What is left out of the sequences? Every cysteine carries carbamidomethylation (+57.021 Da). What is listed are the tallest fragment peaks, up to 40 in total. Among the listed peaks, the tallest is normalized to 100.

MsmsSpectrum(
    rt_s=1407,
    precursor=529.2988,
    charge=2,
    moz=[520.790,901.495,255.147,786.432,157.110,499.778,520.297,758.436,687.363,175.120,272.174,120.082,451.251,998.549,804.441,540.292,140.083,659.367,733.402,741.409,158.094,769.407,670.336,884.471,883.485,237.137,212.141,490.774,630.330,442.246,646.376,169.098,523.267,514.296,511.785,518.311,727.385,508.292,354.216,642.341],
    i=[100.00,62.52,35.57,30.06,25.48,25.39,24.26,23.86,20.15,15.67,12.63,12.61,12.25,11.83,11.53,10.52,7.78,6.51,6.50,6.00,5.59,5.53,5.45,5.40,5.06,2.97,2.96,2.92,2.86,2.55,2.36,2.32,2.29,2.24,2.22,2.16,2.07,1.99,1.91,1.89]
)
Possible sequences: {"RPASQFVPR": "very strong"}
Precursor error: +0.2 ppm | Species: Trichoplusia ni | Observed mass: 1056.583 Da | Order not shown by the fragments: none
Identified fragments: imm. F at 120.082; y1-H2O at 157.110; y1-NH3 at 158.094; int(PA) at 169.098; y1 at 175.120; b2-NH3 at 237.137; y2-NH3 at 255.147; y2 at 272.174; y3-NH3 at 354.216; b8(2+) at 442.246; y8(2+) at 451.251; y4 at 518.311; precursor-H2O(2+) at 520.297; precursor-NH3(2+) at 520.790; b5-NH3 at 523.267; b5 at 540.292; int(PASQFV) at 630.330; y5 at 646.376; a6 at 659.367; b6-NH3 at 670.336; b6 at 687.363; y6 at 733.402; a7 at 758.436; b7-NH3 at 769.407; b7 at 786.432; y7 at 804.441; b8 at 883.485; y8-NH3 at 884.471; y8 at 901.495

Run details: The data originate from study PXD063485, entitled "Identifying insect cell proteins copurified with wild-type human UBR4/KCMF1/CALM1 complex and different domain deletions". This one is from Trichoplusia ni. The sample: strain: High Five cells; material: purified recombinant human UBR4/KCMF1/CALM1 complex with copurified insect proteins; extract: HisTrap affinity and size-exclusion purification. Cleavage enzyme: trypsin. MS instrument: Orbitrap Exploris 480 | fragmentation: HCD.